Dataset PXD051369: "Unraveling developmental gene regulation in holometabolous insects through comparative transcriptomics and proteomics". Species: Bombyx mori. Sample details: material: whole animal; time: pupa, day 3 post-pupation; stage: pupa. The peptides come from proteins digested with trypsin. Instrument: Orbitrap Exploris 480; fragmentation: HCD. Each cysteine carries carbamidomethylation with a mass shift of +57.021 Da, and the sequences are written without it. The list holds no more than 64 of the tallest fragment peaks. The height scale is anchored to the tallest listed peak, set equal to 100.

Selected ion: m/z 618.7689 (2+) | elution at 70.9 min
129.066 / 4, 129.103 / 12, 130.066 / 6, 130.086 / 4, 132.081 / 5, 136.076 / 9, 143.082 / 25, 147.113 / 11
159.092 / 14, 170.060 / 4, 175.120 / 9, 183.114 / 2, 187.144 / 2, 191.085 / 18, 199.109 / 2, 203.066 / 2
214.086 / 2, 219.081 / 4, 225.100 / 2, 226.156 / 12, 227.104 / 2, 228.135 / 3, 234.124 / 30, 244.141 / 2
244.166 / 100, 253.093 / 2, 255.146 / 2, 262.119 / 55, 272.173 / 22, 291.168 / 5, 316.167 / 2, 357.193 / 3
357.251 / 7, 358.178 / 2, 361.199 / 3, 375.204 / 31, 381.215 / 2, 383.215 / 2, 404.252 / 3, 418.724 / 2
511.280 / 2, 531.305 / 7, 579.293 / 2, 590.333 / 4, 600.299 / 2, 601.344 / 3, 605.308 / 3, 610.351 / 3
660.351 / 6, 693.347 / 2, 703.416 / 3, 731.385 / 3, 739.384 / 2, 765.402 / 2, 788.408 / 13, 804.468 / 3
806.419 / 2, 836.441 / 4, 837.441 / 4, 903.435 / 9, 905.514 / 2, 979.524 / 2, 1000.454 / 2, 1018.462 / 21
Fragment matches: 1018.46 y9, 191.09 a2, 159.09 immonium W, 788.41 y7, 903.44 y8, 175.12 y1, 531.31 y4, 660.35 y5, 219.08 b2, 357.19 y6-H2O²⁺, 731.39 y6, 361.20 y2, 1000.45 y9-H2O
Peptide call: SMDDGAEGLWR
Confidence: confident
Chemical formula: C51H77N15O19S
Calculated mass: 1235.5241 Da
Precursor error: -0.7 ppm
Share of listed intensity explained: 21%
Bond coverage: 8 of 10
Species: Bombyx mori
Neutral mass: 1235.523 Da
Looks chimeric with: LNVDHLNINDVSHYAK [z=3] - 147.11 y1, 228.14 b2, 381.22 y3, 579.29 b5, 605.31 y5, 806.42 b7